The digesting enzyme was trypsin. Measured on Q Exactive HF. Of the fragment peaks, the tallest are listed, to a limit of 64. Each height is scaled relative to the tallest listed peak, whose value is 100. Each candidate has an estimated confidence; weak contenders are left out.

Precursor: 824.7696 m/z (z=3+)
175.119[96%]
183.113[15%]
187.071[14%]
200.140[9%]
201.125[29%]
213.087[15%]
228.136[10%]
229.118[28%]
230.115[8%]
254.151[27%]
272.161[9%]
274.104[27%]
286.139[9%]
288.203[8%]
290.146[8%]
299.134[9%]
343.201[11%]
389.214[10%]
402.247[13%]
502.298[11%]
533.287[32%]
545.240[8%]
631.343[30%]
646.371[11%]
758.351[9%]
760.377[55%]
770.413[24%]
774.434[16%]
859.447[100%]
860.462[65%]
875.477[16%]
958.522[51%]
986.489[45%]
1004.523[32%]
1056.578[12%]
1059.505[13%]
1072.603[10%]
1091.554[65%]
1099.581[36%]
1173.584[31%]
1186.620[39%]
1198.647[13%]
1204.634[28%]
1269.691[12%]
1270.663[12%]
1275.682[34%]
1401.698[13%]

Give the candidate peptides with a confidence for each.
LSAASAATAKDDAIDLVVEELVDR
Reliability: almost certain, 99%
Also possible: none

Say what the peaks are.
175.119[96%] y1
183.113[15%] b2-H2O
187.071[14%] internal-DA
200.140[9%] internal-AK
201.125[29%] b2
213.087[15%] none
228.136[10%] none
229.118[28%] internal-ID
230.115[8%] internal-SAA
254.151[27%] b3-H2O
272.161[9%] b3
274.104[27%] none
286.139[9%] none
288.203[8%] none
290.146[8%] y2
299.134[9%] none
343.201[11%] b4
389.214[10%] y3
402.247[13%] none
502.298[11%] y4
533.287[32%] none
545.240[8%] none
631.343[30%] y5
646.371[11%] none
758.351[9%] none
760.377[55%] y6
770.413[24%] none
774.434[16%] none
859.447[100%] y7
860.462[65%] none
875.477[16%] none
958.522[51%] y8
986.489[45%] none
1004.523[32%] none
1056.578[12%] none
1059.505[13%] none
1072.603[10%] none
1091.554[65%] none
1099.581[36%] none
1173.584[31%] b13
1186.620[39%] y10
1198.647[13%] none
1204.634[28%] none
1269.691[12%] none
1270.663[12%] none
1275.682[34%] none
1401.698[13%] b15
Another precursor seems to contribute: REGINTVSELVALSETQLMNIR (3+), giving 288.20 is y2, 402.25 is y3, 533.29 is y4, 646.37 is y5, 770.41 is b7, 774.43 is y6, 875.48 is y7, 986.49 is b9, 1004.52 is y8, 1091.55 is y9, 1099.58 is b10, 1198.65 is b11, 1204.63 is y10, 1275.68 is y11